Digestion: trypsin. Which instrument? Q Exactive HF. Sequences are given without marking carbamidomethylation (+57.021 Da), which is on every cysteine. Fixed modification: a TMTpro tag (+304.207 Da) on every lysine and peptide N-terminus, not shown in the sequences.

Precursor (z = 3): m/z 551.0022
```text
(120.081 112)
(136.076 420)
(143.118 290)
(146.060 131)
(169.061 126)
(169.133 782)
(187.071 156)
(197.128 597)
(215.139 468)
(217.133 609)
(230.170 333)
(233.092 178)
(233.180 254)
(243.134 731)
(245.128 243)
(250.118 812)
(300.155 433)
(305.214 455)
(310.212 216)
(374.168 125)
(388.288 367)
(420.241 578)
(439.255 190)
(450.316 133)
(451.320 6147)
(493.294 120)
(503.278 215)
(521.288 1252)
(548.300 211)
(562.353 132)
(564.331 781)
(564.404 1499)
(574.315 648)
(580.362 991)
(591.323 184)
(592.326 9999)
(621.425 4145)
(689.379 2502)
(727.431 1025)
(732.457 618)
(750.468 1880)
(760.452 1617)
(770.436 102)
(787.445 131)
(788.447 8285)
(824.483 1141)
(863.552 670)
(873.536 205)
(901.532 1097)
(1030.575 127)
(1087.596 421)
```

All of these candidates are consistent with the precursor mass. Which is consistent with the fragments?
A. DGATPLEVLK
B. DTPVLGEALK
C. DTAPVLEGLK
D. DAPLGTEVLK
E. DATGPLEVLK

The answer is C, DTAPVLEGLK.

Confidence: secure
Ion assignments: EG-H2O internal (169.061) | PV-CO internal (169.133) | EG internal (187.071) | PV internal (197.128) | LE-CO internal (215.139) | LE internal (243.134) | LEG internal (300.155) | whole tag (305.214) | PVL internal (310.212) | b1 (420.241) | PVLE internal (439.255) | y1 (451.320) | a2 (493.294) | b2-H2O (503.278) | b2 (521.288) | a3 (564.331) | y2 (564.404) | b3-H2O (574.315) | b3 (592.326) | y3 (621.425) | b4 (689.379) | y4-H2O (732.457) | y4 (750.468) | a5 (760.452) | b5-H2O (770.436) | b5 (788.447) | y5 (863.552) | a6 (873.536) | b6 (901.532) | b7 (1030.575) | b8 (1087.596)